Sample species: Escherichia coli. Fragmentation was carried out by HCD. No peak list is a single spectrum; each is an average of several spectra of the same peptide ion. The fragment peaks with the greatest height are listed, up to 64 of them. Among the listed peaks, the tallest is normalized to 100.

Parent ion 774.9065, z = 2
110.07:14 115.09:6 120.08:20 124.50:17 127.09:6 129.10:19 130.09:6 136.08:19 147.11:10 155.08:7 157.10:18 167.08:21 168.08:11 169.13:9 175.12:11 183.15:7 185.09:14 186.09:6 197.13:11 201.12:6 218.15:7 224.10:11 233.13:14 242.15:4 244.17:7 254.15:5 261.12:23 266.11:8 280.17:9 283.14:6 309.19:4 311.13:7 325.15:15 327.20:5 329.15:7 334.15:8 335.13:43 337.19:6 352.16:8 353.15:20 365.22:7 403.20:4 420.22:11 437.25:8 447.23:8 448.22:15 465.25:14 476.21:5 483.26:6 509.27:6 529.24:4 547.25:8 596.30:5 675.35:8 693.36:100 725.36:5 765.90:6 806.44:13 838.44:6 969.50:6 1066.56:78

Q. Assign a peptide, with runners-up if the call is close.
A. QGPSLPYIPSGSFAK
Confidence in the match: 99%
Other contenders: none in contention

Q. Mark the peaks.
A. imm F (120.08) | internal GP-CO (127.09) | y1-H2O (129.10) | y1-NH3 (130.09) | imm Y (136.08) | y1 (147.11) | internal GP (155.08) | internal PS-CO (157.10) | internal PS-H2O (167.08) | b2-H2O (168.08) | internal PS (185.09) | b2 (186.09) | y2-NH3 (201.12) | y2 (218.15) | internal PY-CO (233.13) | internal PY (261.12) | b3-NH3 (266.11) | b3 (283.14) | internal PSGS (329.15) | b4-H2O (352.16) | b4-NH3 (353.15) | y3 (365.22) | b5-H2O (465.25) | internal PSGSF (476.21) | b5 (483.26) | y5 (509.27) | internal PSGSFA (547.25) | y6 (596.30) | y7-H2O (675.35) | y7 (693.36) | b7-H2O (725.36) | p-H2O 2+ (765.90) | y8 (806.44) | b8-H2O (838.44) | y9 (969.50) | y10 (1066.56)

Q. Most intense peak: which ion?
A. At m/z 693.36: y7, corresponding to the last 7 residues (PSGSFAK), charge 1+.

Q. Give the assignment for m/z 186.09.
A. The annotation at m/z 186.09 is b2, which stands for the first 2 residues (QG), charge 1+.